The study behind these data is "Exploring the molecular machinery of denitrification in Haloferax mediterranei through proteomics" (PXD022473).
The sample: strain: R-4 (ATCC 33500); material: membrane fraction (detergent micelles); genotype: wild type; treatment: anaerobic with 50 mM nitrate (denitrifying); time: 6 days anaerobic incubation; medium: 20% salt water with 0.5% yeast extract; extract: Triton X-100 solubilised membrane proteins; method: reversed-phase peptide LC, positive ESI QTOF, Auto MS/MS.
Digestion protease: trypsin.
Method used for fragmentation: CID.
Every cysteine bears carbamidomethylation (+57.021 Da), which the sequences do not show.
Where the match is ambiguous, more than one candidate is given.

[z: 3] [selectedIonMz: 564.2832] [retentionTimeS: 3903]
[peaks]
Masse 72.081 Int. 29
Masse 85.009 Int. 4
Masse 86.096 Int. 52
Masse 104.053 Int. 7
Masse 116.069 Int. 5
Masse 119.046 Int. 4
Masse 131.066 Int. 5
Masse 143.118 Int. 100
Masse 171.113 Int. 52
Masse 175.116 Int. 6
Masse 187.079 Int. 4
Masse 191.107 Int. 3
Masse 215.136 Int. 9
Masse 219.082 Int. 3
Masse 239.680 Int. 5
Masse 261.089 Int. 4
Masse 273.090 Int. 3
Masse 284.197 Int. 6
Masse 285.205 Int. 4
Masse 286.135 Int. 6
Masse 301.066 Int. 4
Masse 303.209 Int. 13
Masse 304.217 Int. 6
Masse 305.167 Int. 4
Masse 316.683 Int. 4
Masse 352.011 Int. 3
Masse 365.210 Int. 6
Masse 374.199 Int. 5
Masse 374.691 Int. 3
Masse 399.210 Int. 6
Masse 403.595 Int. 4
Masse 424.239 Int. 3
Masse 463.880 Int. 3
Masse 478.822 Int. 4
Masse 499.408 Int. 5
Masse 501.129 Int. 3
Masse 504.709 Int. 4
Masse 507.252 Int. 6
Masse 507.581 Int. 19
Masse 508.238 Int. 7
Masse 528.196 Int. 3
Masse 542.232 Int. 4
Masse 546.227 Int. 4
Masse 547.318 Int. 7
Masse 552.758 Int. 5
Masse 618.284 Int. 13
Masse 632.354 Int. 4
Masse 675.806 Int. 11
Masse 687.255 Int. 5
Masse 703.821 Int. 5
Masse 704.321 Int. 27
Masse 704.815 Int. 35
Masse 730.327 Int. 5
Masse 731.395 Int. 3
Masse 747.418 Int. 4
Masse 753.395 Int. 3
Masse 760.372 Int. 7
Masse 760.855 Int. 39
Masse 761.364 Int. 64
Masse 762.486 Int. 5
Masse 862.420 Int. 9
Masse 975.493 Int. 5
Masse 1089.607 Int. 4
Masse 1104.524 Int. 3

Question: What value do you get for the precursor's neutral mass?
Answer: First m/z − 1.00728, then × 3: 1689.828 Da.

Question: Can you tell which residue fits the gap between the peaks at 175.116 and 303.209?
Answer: Gap 128.093: lysine (K), residue mass 128.095.

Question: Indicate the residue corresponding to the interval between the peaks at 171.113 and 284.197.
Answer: The gap amounts to 113.084; the matching residue is leucine or isoleucine (L/I) at residue mass 113.084.

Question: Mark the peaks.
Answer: 143.118 a2, 761.364 y13^2 iso1, 171.113 b2, 86.096 imm(L/I), 760.855 y13^2, 72.081 imm(V), 704.321 y12^2, 303.209 y2, 618.284 y10^2, 675.806 y11^2, 215.136 int TL, 862.420 y7, 104.053 imm(M), 286.135 int LGD, 175.116 y1, 284.197 b3, 374.199 y6^2, 975.493 y8, 316.683 y5^2, 632.354 y5, 261.089 int ME, 1104.524 y9

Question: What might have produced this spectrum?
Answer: AVLGDMELDDTLN[+0.9840]KR
Confidence: 98%